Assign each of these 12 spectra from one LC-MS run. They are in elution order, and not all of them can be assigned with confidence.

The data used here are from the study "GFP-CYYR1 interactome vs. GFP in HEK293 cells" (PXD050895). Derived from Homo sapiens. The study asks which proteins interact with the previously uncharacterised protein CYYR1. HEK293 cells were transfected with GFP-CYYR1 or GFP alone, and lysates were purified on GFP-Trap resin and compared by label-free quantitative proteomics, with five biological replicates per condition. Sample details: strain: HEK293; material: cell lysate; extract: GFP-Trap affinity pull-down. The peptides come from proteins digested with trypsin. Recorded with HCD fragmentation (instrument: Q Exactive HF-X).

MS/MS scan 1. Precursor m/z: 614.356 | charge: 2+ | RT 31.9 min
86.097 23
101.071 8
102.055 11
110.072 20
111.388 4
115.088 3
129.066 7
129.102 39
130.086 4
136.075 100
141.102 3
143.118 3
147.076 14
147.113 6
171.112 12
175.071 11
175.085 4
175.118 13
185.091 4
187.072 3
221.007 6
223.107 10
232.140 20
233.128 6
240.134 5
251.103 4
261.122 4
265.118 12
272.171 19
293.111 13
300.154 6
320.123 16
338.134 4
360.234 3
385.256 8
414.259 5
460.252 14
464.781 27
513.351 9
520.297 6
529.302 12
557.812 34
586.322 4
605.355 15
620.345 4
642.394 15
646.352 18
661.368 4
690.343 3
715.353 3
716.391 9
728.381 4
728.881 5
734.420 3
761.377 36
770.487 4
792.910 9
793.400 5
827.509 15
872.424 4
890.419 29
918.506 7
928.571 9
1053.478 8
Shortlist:
  SAELLNSKLPR [low, 55%]
Observed mass: 1226.697 Da
Fragment assignments: 175.118 -> y1, 272.171 -> y2, 385.256 -> y3, 513.351 -> y4, 827.509 -> y7, 414.259 -> y7 2+, 715.353 -> b7, 605.355 -> precursor-H2O 2+, 86.097 -> immonium L/I, 102.055 -> immonium E

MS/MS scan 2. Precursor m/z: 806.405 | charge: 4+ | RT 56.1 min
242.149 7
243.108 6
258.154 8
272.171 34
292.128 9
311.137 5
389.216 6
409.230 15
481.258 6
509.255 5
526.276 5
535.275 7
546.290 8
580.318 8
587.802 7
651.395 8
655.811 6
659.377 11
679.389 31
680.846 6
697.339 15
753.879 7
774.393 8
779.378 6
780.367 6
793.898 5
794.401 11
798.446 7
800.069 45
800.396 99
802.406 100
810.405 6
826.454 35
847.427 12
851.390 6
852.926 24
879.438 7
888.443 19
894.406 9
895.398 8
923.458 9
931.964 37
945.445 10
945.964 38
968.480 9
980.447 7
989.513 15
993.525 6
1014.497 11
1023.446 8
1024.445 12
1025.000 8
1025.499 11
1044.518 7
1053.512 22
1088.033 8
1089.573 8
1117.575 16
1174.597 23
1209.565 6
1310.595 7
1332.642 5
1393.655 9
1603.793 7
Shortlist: no reliable match
Observed mass: 3221.591 Da

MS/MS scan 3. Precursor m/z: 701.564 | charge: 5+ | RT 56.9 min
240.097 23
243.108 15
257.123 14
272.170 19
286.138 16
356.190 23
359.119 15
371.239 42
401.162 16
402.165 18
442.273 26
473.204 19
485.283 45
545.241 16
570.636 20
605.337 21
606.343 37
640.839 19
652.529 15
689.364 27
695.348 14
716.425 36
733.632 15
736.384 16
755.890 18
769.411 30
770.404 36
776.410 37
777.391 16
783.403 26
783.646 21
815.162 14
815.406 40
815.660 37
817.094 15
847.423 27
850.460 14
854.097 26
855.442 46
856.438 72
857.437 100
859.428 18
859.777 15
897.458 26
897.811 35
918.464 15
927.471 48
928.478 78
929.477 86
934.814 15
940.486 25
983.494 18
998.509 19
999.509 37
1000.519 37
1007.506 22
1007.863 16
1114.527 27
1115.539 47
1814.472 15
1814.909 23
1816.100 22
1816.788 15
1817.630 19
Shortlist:
  LNQQAEELQEIHEIQLQEKEQEVAELKQK picked at isotope +1 [very low, 20%]
  LNQQAEELQ[Deamidated]EIHEIQLQEKEQEVAELKQK [very low, 10%]
  LNQQAEELQEIHEIQ[Deamidated]LQEKEQEVAELKQK [very low, 5%]
  LNQQ[Deamidated]AEELQEIHEIQLQEKEQEVAELKQK [very low, 5%]
Observed mass: 3502.784 Da (M+1 peak)
Fragment assignments for the first candidate: 716.425 -> y6, 850.460 -> y14 2+, 736.384 -> y18 3+, 817.094 -> y20 3+, 859.777 -> y21 3+, 897.458 -> y22 3+, 940.486 -> y23 3+, 983.494 -> y24 3+, 356.190 -> b3

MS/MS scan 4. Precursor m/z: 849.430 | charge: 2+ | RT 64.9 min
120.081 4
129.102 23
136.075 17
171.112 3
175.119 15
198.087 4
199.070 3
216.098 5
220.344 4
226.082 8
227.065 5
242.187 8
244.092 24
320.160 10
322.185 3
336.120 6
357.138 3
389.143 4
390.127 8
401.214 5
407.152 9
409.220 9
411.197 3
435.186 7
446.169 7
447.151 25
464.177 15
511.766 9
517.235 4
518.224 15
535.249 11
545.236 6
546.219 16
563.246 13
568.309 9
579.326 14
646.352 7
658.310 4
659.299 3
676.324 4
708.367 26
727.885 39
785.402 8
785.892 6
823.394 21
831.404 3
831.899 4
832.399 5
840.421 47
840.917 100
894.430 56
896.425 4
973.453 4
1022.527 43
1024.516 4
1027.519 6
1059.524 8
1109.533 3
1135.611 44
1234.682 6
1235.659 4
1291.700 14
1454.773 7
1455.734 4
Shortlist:
  QDYGVLKADEGISFR [high, 99%]
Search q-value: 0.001
Observed mass: 1696.845 Da
Fragment assignments: 175.119 -> y1, 322.185 -> y2, 409.220 -> y3, 579.326 -> y5, 708.367 -> y6, 823.394 -> y7, 894.430 -> y8, 1022.527 -> y9, 511.766 -> y9 2+, 1135.611 -> y10, 568.309 -> y10 2+, 1234.682 -> y11, 1291.700 -> y12, 646.352 -> y12 2+, 1454.773 -> y13, 727.885 -> y13 2+, 785.402 -> y14 2+, 244.092 -> b2, 407.152 -> b3, 464.177 -> b4, 563.246 -> b5, 676.324 -> b6, 226.082 -> b2-H2O, 227.065 -> b2-NH3, 389.143 -> b3-H2O, 390.127 -> b3-NH3, 446.169 -> b4-H2O, 447.151 -> b4-NH3, 545.236 -> b5-H2O, 546.219 -> b5-NH3, 659.299 -> b6-NH3, 973.453 -> b9-NH3, 216.098 -> a2, 535.249 -> a5, 840.421 -> precursor-H2O 2+, 840.917 -> precursor-NH3 2+, 171.112 -> GI internal, 242.187 -> LK internal, 320.160 -> YGV internal, 336.120 -> DYG internal, 435.186 -> DYGV internal, 120.081 -> immonium F, 136.075 -> immonium Y

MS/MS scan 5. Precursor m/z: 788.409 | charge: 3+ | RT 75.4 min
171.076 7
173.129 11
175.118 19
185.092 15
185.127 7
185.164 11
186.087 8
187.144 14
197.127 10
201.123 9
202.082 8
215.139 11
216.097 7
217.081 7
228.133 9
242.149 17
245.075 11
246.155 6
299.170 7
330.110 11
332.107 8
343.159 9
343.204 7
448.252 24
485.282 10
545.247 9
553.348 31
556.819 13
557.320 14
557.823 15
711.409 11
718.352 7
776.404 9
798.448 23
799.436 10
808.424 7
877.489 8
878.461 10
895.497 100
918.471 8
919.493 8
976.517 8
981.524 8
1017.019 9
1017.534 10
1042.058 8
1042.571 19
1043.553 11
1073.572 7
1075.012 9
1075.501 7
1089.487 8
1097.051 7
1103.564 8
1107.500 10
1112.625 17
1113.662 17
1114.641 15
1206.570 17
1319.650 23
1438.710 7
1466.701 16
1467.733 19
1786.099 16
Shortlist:
  GVDESGASRFTVLFPSGTPLPAR picked at isotope +2 [fairly high, 90%]
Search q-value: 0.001
Observed mass: 2362.205 Da (M+2 peak)
Fragment assignments: 175.118 -> y1, 246.155 -> y2, 343.204 -> y3, 553.348 -> y5, 711.409 -> y7, 798.448 -> y8, 895.497 -> y9, 448.252 -> y9 2+, 1042.571 -> y10, 1107.500 -> b11, 1206.570 -> b12, 1319.650 -> b13, 1466.701 -> b14, 877.489 -> y9-H2O, 878.461 -> y9-NH3, 1089.487 -> b11-H2O, 545.247 -> b11-H2O 2+, 173.129 -> TV-CO internal, 185.092 -> PS internal, 201.123 -> TV internal, 216.097 -> SGA internal, 217.081 -> ES internal, 245.075 -> DE internal, 332.107 -> DES internal, 343.159 -> PSGT internal

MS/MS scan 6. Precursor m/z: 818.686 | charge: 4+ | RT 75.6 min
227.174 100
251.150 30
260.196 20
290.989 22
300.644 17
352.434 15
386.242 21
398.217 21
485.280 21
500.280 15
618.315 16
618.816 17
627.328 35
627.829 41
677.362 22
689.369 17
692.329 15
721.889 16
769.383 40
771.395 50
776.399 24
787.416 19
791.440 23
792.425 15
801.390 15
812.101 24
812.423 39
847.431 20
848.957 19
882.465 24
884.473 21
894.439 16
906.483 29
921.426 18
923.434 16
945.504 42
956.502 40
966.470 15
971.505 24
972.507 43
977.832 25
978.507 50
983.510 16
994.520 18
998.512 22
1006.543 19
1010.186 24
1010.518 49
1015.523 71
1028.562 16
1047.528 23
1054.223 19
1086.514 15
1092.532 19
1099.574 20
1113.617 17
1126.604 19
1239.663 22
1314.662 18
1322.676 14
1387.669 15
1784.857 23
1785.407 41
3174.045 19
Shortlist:
  ILLSSGRDASLM[Oxidation]VTN[Deamidated]DGATILKNIGVDNPAAK [low, 55%]
  ILLSSGRDASLM[Oxidation]VTNDGATILKNIGVDNPAAK picked at isotope +1 [very low, 30%]
The extra dalton could be deamidation or an isotope peak.
Observed mass: 3270.715 Da
Fragment assignments for the first candidate: 386.242 -> y4, 500.280 -> y5, 771.395 -> y8, 884.473 -> y9, 998.512 -> y10, 1126.604 -> y11, 485.280 -> y14 3+, 791.440 -> y16 2+, 848.957 -> y17 2+, 906.483 -> y18 2+, 1006.543 -> y20 2+, 227.174 -> b2, 1113.617 -> b11, 983.510 -> b10-NH3, 721.889 -> b14-H2O 2+

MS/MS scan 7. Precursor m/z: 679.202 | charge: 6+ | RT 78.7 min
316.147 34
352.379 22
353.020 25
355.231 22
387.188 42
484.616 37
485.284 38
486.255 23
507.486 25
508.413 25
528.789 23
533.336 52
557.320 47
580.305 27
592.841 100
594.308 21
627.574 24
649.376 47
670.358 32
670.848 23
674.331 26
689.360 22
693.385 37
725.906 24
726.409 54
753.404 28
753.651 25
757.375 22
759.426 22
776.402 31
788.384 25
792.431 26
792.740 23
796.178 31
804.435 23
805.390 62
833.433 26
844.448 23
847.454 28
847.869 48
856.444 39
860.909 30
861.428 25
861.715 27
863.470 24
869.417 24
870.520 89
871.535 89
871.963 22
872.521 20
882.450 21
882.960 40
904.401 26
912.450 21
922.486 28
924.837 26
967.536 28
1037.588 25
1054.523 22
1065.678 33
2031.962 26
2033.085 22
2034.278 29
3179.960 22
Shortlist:
  ALAVWSLDWQQALQVRGTHELTNPGIAEVTIRPDRK picked at isotope +1 [low, 60%]
Observed mass: 4069.168 Da (M+1 peak)
Fragment assignments: 557.320 -> y9 2+, 592.841 -> y10 2+, 649.376 -> y11 2+, 726.409 -> y13 2+, 484.616 -> y13 3+, 355.231 -> b4, 856.444 -> b8

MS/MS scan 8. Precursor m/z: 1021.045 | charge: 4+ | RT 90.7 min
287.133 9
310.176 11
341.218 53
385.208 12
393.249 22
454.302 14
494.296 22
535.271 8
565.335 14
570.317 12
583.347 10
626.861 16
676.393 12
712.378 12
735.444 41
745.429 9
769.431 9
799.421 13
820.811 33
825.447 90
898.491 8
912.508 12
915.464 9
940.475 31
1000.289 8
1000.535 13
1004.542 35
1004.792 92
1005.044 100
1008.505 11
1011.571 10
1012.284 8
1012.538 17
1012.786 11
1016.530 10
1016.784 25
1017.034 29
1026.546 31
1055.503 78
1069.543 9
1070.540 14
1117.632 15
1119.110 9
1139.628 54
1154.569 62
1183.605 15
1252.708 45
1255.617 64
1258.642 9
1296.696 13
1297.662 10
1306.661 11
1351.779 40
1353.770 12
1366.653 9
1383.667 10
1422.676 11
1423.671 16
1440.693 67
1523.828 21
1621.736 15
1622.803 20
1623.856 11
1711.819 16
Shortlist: unknown
Observed mass: 4080.151 Da

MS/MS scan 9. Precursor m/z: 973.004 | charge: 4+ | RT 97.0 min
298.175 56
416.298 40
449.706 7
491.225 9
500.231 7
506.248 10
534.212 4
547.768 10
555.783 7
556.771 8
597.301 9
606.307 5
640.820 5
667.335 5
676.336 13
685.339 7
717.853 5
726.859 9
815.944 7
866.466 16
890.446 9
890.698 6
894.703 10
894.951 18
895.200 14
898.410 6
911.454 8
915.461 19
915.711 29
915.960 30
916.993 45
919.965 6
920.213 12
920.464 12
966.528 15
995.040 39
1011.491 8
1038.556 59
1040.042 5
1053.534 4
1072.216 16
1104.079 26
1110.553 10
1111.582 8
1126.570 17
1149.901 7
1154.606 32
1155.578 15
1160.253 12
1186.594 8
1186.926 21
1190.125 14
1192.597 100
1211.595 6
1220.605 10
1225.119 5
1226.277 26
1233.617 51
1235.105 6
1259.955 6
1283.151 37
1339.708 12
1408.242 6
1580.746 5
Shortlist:
  LPTPTYGDLNHLVSATMSGVTTCLRFPGQLNADLRK picked at isotope +2 [fairly high, 95%]
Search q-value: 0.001
Observed mass: 3887.987 Da (M+2 peak)
Fragment assignments: 416.298 -> y3, 815.944 -> y14 2+, 866.466 -> y15 2+, 916.993 -> y16 2+, 966.528 -> y17 2+, 995.040 -> y18 2+, 1038.556 -> y19 2+, 1104.079 -> y20 2+, 1154.606 -> y21 2+, 1190.125 -> y22 2+, 1233.617 -> y23 2+, 1283.151 -> y24 2+, 1339.708 -> y25 2+, 1408.242 -> y26 2+, 1072.216 -> y30 3+, 1126.570 -> y31 3+, 1160.253 -> y32 3+, 1192.597 -> y33 3+, 894.703 -> y33 4+, 1226.277 -> y34 3+, 919.965 -> y34 4+, 1225.119 -> y23-NH3 2+, 894.951 -> y33 4+ isotope, 895.200 -> y33 4+ 2nd isotope, 920.213 -> y34 4+ isotope, 920.464 -> y34 4+ 2nd isotope

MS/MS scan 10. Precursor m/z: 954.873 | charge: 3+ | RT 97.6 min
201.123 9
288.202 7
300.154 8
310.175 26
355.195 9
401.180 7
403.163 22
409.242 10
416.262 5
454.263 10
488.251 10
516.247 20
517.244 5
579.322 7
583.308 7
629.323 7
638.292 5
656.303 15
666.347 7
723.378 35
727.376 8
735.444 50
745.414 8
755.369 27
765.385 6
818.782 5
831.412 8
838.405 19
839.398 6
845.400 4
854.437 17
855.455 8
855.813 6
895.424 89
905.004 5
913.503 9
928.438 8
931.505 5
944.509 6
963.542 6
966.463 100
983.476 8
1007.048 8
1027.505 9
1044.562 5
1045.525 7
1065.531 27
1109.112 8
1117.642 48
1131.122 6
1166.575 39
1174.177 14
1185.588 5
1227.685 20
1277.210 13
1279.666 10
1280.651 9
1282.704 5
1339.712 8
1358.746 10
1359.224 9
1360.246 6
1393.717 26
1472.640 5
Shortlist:
  ALDCILPPTRPTDKPLRLPLQDVYK [fairly high, 90%]
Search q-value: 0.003
Observed mass: 2861.597 Da
Fragment assignments: 310.175 -> y2, 409.242 -> y3, 735.444 -> y12 2+, 1117.642 -> y19 2+, 1174.177 -> y20 2+, 1339.712 -> y23 2+, 300.154 -> b3, 403.163 -> b4, 516.247 -> b5, 629.323 -> b6, 1393.717 -> b13, 944.509 -> b17 2+, 1227.685 -> b22 2+, 1277.210 -> b23 2+, 1358.746 -> b24 2+, 1109.112 -> y19-NH3 2+, 488.251 -> a5, 454.263 -> DKPL internal

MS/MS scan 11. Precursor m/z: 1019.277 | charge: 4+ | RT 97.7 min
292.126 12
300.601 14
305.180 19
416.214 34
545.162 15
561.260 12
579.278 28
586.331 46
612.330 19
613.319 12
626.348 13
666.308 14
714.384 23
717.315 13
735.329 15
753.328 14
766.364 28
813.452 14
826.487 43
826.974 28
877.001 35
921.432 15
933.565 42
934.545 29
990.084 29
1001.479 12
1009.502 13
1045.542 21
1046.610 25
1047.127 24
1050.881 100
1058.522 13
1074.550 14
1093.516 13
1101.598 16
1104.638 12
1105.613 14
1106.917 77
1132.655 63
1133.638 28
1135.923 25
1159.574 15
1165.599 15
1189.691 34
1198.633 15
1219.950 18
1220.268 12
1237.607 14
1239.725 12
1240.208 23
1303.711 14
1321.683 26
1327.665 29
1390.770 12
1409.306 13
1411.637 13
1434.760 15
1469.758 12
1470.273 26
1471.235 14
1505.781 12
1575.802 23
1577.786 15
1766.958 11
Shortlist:
  SSLQYSSPAPDGCGDQTLGDLLLTPTRIYSHSLLPVLR picked at isotope +3 [fairly high, 85%]
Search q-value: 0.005
Observed mass: 4073.079 Da (M+3 peak)
Fragment assignments: 826.487 -> y14 2+, 877.001 -> y15 2+, 933.565 -> y16 2+, 990.084 -> y17 2+, 1132.655 -> y20 2+, 1239.725 -> y22 2+, 1050.881 -> y29 3+, 1074.550 -> y30 3+, 1106.917 -> y31 3+, 1135.923 -> y32 3+, 416.214 -> b4, 579.278 -> b5, 666.308 -> b6, 753.328 -> b7, 921.432 -> b9, 561.260 -> b5-H2O, 735.329 -> b7-H2O, 545.162 -> PDGCGD internal

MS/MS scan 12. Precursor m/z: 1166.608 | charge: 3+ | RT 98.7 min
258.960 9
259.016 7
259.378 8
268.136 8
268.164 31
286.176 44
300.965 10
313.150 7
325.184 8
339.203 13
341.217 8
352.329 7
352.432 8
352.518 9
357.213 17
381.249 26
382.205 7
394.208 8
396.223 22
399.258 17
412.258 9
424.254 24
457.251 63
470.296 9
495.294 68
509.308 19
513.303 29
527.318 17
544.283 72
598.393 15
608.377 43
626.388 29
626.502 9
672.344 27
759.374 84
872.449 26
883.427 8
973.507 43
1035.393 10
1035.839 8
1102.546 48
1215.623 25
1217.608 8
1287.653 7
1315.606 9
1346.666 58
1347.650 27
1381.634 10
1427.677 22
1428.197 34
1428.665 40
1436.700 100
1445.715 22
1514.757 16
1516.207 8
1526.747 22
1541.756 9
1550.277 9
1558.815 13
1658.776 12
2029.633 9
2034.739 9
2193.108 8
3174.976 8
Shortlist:
  AITIAGVP[Oxidation]QS[Dehydrated]VTECVKQICLVMLETLSQSPQGR [very low, 35%]
Observed mass: 3496.802 Da
Fragment assignments: 457.251 -> y4, 544.283 -> y5, 672.344 -> y6, 759.374 -> y7, 872.449 -> y8, 973.507 -> y9, 1102.546 -> y10, 1215.623 -> y11, 1346.666 -> y12, 1445.715 -> y13, 1558.815 -> y14, 1436.700 -> y26 2+, 1514.757 -> y28 2+, 1550.277 -> y29 2+, 286.176 -> b3, 399.258 -> b4, 470.296 -> b5, 527.318 -> b6, 626.388 -> b7, 1428.197 -> y26-NH3 2+, 1541.756 -> y29-NH3 2+, 268.164 -> b3-H2O, 381.249 -> b4-H2O, 509.308 -> b6-H2O, 608.377 -> b7-H2O, 598.393 -> a7, 313.150 -> QSP internal, 341.217 -> IAGV internal